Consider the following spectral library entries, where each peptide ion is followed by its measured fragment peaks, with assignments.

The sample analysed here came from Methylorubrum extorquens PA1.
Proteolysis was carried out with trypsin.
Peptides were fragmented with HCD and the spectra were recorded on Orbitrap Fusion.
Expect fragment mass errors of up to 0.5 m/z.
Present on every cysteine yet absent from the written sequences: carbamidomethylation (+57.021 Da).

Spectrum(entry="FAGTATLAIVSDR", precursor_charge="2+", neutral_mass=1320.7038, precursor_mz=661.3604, peak_list=[(120.13, 3825), (130.11, 960), (136.05, 934), (157.11, 997, "y1-H2O+"), (175.15, 2037, "y1+"), (191.17, 3594, "a2+"), (203.19, 1170), (212.26, 1348), (215.10, 901), (219.06, 3133, "b2+"), (231.17, 1366), (233.12, 931), (276.03, 1151, "b3+"), (311.92, 1057), (342.96, 1064), (355.11, 1407), (357.12, 1243), (359.36, 1688), (368.01, 935), (377.16, 3398, "y3+ or b4+"), (385.12, 912), (429.12, 1201), (430.21, 1572, "b5-H2O+"), (443.62, 958), (450.18, 1236), (476.22, 1366, "y4+"), (484.46, 1309), (490.64, 1238), (498.92, 932), (513.05, 980), (524.82, 1069), (525.95, 1023), (543.29, 1108), (557.55, 942), (572.48, 923), (583.65, 933), (587.16, 1699), (589.40, 4102, "y5+"), (609.82, 2084), (619.07, 1482), (626.30, 1233), (630.94, 1422), (643.74, 902), (644.40, 1253, "b7-H2O+"), (652.61, 10000, "precursor-H2O++"), (653.28, 1233), (654.79, 2288), (655.50, 4074), (690.26, 1075), (703.36, 1149), (721.52, 916), (762.22, 1250), (773.55, 4305, "y7+"), (774.38, 1101, "y7+ iso1"), (874.52, 5031, "y8+"), (875.46, 2409, "y8+ iso1"), (886.18, 1181), (930.83, 1525), (937.78, 1344), (945.76, 2626, "y9+ or b10+"), (946.78, 1326), (1029.47, 938), (1080.04, 972), (1103.71, 2532, "y11+")])
Est. probability: 0.99

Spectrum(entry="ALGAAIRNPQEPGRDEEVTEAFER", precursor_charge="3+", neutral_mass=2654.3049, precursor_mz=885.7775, peak_list=[(129.07, 940), (175.15, 1490, "y1+"), (242.13, 520, "b3+"), (522.37, 1474, "y4+"), (547.89, 607), (583.73, 682), (622.73, 751), (624.32, 751), (637.20, 664), (653.41, 593, "b7+"), (655.55, 575), (663.05, 732), (676.97, 743), (687.79, 1053), (725.62, 616), (733.51, 742), (748.67, 792), (756.59, 632), (768.29, 10000, "y13++"), (769.21, 1193), (771.41, 1143), (774.37, 651), (780.00, 779), (796.57, 717), (800.65, 705), (820.78, 662), (833.48, 1467, "y7-H2O+"), (841.00, 1022), (851.58, 925, "y7+"), (868.12, 1286), (871.14, 1929), (874.43, 1378), (876.97, 550), (880.17, 6141, "precursor-H2O+++"), (881.04, 2412), (881.90, 997), (887.83, 2891), (888.50, 598), (894.87, 849), (904.48, 910), (945.37, 1670, "y16++"), (946.24, 827), (961.85, 854), (994.67, 580), (1002.21, 662, "y17++"), (1003.23, 578), (1067.46, 1062, "b20++"), (1068.14, 1561), (1074.31, 617), (1082.16, 555), (1089.99, 515), (1094.67, 592), (1103.34, 1141, "b21++"), (1109.83, 617), (1121.74, 3445, "b11+"), (1122.70, 1216, "b11+ iso1"), (1123.45, 860), (1128.61, 1179), (1136.12, 667), (1155.39, 522), (1227.74, 1597), (1229.23, 571), (1236.53, 637), (1241.71, 4773)])
Est. probability: 0.99